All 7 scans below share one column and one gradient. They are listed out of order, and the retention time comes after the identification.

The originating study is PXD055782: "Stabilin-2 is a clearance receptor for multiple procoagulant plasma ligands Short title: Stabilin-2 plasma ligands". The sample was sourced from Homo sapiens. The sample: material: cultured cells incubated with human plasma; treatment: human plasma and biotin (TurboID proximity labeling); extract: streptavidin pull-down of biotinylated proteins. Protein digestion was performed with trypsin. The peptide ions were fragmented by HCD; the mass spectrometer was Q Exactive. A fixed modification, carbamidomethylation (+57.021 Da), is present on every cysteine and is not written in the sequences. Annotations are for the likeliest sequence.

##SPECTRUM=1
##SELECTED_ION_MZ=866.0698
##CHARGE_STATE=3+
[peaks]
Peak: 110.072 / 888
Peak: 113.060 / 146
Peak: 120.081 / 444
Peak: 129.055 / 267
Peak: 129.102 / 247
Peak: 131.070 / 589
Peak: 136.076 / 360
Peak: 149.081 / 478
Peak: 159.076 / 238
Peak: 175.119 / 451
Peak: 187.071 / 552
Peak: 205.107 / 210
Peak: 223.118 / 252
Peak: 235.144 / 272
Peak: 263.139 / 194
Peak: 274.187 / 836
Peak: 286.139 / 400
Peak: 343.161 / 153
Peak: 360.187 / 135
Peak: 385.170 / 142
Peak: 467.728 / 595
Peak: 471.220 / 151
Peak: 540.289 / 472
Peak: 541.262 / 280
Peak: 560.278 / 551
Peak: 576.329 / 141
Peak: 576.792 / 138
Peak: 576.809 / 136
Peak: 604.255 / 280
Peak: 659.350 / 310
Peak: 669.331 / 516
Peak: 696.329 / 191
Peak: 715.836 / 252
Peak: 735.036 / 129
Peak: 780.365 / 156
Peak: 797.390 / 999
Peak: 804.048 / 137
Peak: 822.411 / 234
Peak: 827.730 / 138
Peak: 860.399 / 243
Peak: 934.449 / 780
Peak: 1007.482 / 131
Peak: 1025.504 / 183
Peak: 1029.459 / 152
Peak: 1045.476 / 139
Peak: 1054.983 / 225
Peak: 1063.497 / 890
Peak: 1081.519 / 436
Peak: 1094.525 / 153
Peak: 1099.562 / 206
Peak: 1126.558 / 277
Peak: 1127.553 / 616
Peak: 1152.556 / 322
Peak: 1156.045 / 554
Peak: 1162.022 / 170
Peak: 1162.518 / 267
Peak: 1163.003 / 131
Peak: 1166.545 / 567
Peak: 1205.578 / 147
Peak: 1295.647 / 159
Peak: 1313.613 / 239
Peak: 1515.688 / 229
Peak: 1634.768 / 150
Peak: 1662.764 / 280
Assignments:
- H immonium, 110.072
- F immonium, 120.081
- a2, 159.076
- y1, 175.119
- b2, 187.071
- y2, 274.187
- b3, 286.139
- b4, 343.161
- y7++, 467.728
- b5, 471.220
- y4, 540.289
- y8++, 541.262
- y5, 669.331
- internal PPRETD, 696.329
- y11++, 715.836
- y6-NH3, 780.365
- y6, 797.390
- y20+++, 804.048
- y21+++, 827.730
- parent-NH3+++, 860.399
- y7, 934.449
- y17-NH3++, 1054.983
- y17++, 1063.497
- y8, 1081.519
- y9, 1152.556
- y19++, 1156.045
- b20++, 1162.022
- b20++ M+1, 1162.518
- b11, 1166.545
- y20++, 1205.578
- b12, 1313.613
- b14, 1515.688
- a15, 1634.768
- b15, 1662.764
Likeliest peptide: DAVGQPPRETDFMAFHQEHEVR
Match confidence: almost certain
Eluted at 35.9 min

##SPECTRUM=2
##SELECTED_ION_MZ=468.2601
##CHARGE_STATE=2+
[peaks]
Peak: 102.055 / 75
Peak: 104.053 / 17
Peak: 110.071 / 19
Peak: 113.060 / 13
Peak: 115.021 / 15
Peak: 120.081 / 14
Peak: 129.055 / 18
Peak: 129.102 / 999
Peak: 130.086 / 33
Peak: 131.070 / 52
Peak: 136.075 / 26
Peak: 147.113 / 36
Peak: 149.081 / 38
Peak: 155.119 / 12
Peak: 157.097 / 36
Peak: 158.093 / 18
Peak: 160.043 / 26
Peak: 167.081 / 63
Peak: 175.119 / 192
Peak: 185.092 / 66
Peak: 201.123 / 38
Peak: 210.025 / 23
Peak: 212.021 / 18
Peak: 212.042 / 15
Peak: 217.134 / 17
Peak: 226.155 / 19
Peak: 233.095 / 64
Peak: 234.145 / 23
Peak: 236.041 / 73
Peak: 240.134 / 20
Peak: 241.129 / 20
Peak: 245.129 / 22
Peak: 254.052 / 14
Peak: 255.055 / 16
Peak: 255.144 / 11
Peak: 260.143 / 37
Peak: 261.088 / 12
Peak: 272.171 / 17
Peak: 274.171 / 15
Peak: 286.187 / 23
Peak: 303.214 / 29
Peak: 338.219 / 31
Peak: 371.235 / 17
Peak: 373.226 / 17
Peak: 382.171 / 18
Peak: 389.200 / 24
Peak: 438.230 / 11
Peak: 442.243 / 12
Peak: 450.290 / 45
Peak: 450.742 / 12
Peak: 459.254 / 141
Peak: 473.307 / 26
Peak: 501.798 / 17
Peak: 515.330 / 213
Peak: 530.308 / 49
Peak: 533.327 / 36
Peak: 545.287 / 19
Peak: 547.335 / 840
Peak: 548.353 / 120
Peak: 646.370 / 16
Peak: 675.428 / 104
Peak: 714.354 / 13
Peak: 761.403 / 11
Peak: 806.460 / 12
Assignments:
- a1, 102.055
- M immonium, 104.053
- F immonium, 120.081
- y1-NH3, 158.093
- y1, 175.119
- internal PF-CO, 217.134
- internal KP, 226.155
- a2, 233.095
- internal PF, 245.129
- internal MK, 260.143
- b2, 261.088
- y4++, 274.171
- y2-NH3, 286.187
- y2, 303.214
- y5++, 338.219
- internal KPF, 373.226
- parent-H2O++, 459.254
- y4-NH3, 530.308
- y4, 547.335
- y5, 675.428
- b6, 761.403
- y6, 806.460
Likeliest peptide: EMKPFKR
Match confidence: almost certain
Eluted at 22.1 min

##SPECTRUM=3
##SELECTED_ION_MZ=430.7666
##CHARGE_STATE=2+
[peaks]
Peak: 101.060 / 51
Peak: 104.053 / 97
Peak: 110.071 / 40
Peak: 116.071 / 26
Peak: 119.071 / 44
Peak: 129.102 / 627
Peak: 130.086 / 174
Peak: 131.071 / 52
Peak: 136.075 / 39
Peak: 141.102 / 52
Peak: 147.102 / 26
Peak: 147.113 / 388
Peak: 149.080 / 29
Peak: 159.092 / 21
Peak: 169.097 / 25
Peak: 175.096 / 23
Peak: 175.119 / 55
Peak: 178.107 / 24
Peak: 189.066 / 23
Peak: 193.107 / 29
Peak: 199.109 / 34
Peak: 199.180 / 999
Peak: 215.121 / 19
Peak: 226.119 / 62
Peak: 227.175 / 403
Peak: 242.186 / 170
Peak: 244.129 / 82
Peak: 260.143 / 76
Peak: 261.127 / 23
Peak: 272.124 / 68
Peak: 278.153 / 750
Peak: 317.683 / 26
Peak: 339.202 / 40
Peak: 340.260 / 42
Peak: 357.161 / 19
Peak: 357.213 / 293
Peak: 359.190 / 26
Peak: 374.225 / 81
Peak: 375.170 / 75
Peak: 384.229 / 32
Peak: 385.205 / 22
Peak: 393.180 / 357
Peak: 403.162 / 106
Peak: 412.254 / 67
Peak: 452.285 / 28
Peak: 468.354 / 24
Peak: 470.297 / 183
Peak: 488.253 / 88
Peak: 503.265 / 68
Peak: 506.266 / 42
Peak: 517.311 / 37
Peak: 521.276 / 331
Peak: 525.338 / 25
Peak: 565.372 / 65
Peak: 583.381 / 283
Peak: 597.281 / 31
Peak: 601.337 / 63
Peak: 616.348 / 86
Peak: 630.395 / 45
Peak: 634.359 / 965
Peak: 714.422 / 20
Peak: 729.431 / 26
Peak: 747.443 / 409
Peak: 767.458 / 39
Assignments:
- M immonium, 104.053
- y1-H2O, 129.102
- y1-NH3, 130.086
- y1, 147.113
- a2, 199.180
- b2, 227.175
- internal LK, 242.186
- internal KD, 244.129
- y2-H2O, 260.143
- y2-NH3, 261.127
- y2, 278.153
- y5++, 317.683
- b3, 340.260
- internal LKD, 357.213
- y6++, 374.225
- y3-H2O, 375.170
- y3, 393.180
- b4, 468.354
- internal LLKD, 470.297
- internal LKDM, 488.253
- y4-H2O, 503.265
- y4, 521.276
- b5-H2O, 565.372
- b5, 583.381
- y5-H2O, 616.348
- y5, 634.359
- b6, 714.422
- y6-H2O, 729.431
- y6, 747.443
Likeliest peptide: LLLKDMK
Match confidence: almost certain
Eluted at 32.0 min

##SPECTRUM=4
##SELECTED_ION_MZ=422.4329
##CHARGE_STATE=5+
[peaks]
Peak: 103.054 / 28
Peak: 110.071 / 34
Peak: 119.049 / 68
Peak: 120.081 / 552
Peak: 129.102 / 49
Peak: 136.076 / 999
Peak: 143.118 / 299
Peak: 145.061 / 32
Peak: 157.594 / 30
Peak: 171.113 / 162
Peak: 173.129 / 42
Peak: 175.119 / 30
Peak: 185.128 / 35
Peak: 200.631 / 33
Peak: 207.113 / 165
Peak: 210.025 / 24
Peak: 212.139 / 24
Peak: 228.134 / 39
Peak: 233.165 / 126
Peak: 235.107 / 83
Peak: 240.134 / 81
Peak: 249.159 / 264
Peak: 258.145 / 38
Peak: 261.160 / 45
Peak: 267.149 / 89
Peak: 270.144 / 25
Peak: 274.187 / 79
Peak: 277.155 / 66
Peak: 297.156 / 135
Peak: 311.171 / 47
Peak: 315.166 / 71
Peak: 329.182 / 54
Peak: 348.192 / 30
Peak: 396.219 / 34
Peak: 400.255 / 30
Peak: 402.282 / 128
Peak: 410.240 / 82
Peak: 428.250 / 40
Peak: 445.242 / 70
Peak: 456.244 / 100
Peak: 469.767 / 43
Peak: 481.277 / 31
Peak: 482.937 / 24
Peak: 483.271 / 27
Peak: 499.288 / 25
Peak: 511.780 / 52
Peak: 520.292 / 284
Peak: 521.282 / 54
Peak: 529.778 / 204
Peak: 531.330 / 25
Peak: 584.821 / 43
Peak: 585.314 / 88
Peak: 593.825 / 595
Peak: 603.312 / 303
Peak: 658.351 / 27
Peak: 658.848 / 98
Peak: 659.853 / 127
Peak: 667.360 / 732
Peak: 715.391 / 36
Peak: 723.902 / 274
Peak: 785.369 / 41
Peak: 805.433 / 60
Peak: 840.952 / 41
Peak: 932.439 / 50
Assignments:
- H immonium, 110.071
- F immonium, 120.081
- y1-H2O, 129.102
- Y immonium, 136.076
- a2, 143.118
- internal GS, 145.061
- b2, 171.113
- internal IA, 185.128
- internal AY-CO, 207.113
- b3, 228.134
- internal LF-CO, 233.165
- internal AY, 235.107
- internal GSI-H2O, 240.134
- internal YL-CO, 249.159
- internal GSI, 258.145
- internal LF, 261.160
- internal YL, 277.155
- b4-H2O, 297.156
- b4, 315.166
- internal GSIA, 329.182
- internal IAY, 348.192
- y9+++, 396.219
- a5, 400.255
- y3, 402.282
- b5-H2O, 410.240
- b5, 428.250
- y10+++, 445.242
- y7++, 469.767
- b6-H2O, 481.277
- y11+++, 482.937
- y11+++ M+1, 483.271
- b6, 499.288
- y8-NH3++, 511.780
- y8++, 520.292
- y4, 531.330
- y9-H2O++, 584.821
- y9-NH3++, 585.314
- y9++, 593.825
- y10-H2O++, 658.351
- y10-NH3++, 658.848
- y10++, 667.360
- y11-NH3++, 715.391
- y11++, 723.902
- y12++, 805.433
- y13++, 840.952
Likeliest peptide: AVGSIAYLFFTNRHEVRK
Match confidence: almost certain
Eluted at 40.2 min

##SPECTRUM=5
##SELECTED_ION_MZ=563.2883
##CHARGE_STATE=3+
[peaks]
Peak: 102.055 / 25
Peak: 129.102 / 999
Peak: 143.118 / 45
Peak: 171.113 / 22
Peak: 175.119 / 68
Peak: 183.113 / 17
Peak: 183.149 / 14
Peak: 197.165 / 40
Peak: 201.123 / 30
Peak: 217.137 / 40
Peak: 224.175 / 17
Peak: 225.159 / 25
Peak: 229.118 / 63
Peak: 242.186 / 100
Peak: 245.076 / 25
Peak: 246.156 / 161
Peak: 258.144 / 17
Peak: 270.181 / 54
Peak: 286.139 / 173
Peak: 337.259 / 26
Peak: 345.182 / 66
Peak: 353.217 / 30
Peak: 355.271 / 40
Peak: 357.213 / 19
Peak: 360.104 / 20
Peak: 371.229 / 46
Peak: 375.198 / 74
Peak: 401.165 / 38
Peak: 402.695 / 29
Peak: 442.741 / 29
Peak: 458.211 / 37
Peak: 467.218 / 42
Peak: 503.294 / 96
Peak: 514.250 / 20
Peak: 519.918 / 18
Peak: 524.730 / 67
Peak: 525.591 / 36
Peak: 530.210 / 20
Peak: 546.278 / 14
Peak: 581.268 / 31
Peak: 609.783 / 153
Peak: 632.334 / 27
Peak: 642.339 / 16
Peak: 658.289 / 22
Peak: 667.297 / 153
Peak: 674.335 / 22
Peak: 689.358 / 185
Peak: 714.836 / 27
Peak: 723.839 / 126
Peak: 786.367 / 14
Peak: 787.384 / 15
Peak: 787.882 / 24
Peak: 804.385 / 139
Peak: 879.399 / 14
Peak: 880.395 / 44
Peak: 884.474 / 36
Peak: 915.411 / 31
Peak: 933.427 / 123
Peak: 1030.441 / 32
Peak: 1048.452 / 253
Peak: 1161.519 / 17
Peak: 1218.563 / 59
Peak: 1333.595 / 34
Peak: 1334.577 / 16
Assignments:
- E immonium, 102.055
- internal GL-CO, 143.118
- internal GL, 171.113
- y1, 175.119
- internal LD-CO, 201.123
- b2-H2O, 224.175
- b2-NH3, 225.159
- internal LD, 229.118
- b2, 242.186
- internal DE, 245.076
- y2, 246.156
- internal EK, 258.144
- internal LDG, 286.139
- b3-H2O, 337.259
- y6++, 345.182
- b3, 355.271
- internal KLD, 357.213
- internal DED, 360.104
- y3, 375.198
- internal DGLD, 401.165
- y7++, 402.695
- b8++, 442.741
- y8-H2O++, 458.211
- y8++, 467.218
- y4, 503.294
- y9++, 524.730
- y14+++, 525.591
- y10++, 581.268
- y11++, 609.783
- y5, 632.334
- y12-H2O++, 658.289
- y12++, 667.297
- y6, 689.358
- y13-H2O++, 714.836
- y13++, 723.839
- y7-H2O, 786.367
- y14++, 787.882
- y7, 804.385
- b8, 884.474
- y8-H2O, 915.411
- y8, 933.427
- y9-H2O, 1030.441
- y9, 1048.452
- y11, 1218.563
- y12, 1333.595
Likeliest peptide: LKLDGLDEDGEKEAR
Match confidence: almost certain
Eluted at 32.0 min

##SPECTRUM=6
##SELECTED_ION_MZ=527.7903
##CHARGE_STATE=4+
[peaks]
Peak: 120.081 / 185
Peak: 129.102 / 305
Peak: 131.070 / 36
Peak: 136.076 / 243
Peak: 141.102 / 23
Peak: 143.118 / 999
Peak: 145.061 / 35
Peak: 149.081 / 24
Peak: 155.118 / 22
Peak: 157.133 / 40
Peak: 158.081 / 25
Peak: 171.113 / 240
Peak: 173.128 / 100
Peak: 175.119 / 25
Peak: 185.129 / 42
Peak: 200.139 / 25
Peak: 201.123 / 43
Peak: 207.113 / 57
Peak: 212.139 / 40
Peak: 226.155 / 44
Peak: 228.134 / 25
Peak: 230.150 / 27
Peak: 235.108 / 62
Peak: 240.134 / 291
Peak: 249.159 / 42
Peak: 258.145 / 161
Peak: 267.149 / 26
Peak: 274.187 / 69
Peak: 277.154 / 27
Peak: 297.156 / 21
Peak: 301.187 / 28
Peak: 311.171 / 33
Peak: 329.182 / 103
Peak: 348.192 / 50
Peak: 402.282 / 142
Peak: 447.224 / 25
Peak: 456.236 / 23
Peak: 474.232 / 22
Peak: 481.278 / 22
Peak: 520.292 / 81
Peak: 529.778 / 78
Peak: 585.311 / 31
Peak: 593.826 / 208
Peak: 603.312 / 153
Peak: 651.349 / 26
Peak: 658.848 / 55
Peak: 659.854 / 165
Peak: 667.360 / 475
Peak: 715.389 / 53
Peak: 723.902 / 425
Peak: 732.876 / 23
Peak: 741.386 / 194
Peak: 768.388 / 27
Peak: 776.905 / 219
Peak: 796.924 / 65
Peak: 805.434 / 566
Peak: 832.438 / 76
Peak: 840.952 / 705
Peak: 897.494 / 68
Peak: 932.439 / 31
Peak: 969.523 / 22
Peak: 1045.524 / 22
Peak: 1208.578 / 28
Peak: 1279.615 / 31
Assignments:
- F immonium, 120.081
- y1-H2O, 129.102
- Y immonium, 136.076
- a2, 143.118
- internal GS, 145.061
- internal IA-CO, 157.133
- b2, 171.113
- internal SI-CO, 173.128
- internal IA, 185.129
- a3, 200.139
- internal SI, 201.123
- internal AY-CO, 207.113
- b3, 228.134
- internal AY, 235.108
- internal GSI-H2O, 240.134
- internal YL-CO, 249.159
- internal GSI, 258.145
- internal YL, 277.154
- b4-H2O, 297.156
- internal GSIA, 329.182
- internal IAY, 348.192
- y3, 402.282
- b6-H2O, 481.278
- y8++, 520.292
- y9-NH3++, 585.311
- y9++, 593.826
- y10-NH3++, 658.848
- y10++, 667.360
- y11-NH3++, 715.389
- y11++, 723.902
- y12-NH3++, 796.924
- y12++, 805.434
- y13-NH3++, 832.438
- y13++, 840.952
- y14++, 897.494
- y16++, 969.523
Likeliest peptide: AVGSIAYLFFTNRHEVRK
Match confidence: almost certain
Eluted at 40.2 min

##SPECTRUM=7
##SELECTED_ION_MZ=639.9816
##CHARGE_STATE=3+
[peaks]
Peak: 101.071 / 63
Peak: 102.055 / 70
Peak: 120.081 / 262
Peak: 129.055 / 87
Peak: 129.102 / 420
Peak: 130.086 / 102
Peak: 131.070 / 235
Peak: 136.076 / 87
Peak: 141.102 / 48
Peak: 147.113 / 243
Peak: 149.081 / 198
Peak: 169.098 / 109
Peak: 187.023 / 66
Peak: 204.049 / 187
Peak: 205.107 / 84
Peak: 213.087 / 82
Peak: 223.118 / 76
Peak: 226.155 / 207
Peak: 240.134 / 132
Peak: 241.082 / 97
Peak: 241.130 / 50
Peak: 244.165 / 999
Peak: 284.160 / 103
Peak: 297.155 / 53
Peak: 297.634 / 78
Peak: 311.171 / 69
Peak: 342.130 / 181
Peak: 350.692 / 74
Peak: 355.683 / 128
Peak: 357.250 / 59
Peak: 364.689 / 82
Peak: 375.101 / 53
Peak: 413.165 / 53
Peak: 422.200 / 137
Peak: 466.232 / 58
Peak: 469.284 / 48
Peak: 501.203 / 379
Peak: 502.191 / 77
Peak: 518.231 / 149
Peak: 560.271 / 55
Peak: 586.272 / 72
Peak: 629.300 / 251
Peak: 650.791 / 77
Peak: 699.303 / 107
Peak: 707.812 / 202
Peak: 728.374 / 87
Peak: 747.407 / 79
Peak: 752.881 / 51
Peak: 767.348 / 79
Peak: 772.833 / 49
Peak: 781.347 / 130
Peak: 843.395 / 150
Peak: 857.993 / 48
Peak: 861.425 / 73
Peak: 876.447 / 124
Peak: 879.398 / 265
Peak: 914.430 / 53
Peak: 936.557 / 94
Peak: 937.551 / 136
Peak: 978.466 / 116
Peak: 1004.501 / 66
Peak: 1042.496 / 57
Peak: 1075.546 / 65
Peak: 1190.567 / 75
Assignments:
- Q immonium, 101.071
- E immonium, 102.055
- F immonium, 120.081
- y1-H2O, 129.102
- y1-NH3, 130.086
- y1, 147.113
- y2-H2O, 226.155
- y2, 244.165
- b6-H2O++, 355.683
- y3, 357.250
- b6++, 364.689
- b7++, 422.200
- b4, 501.203
- b10++, 586.272
- b5, 629.300
- b11++, 650.791
- b12-NH3++, 699.303
- b12++, 707.812
- b6, 728.374
- y6, 747.407
- b13-NH3++, 772.833
- b13++, 781.347
- b7, 843.395
- y7, 876.447
- b8, 914.430
- y8, 1004.501
- b9, 1042.496
- y9, 1075.546
- y10, 1190.567
Likeliest peptide: RDNDKVDAQEENFLPK
Match confidence: almost certain
Eluted at 33.9 min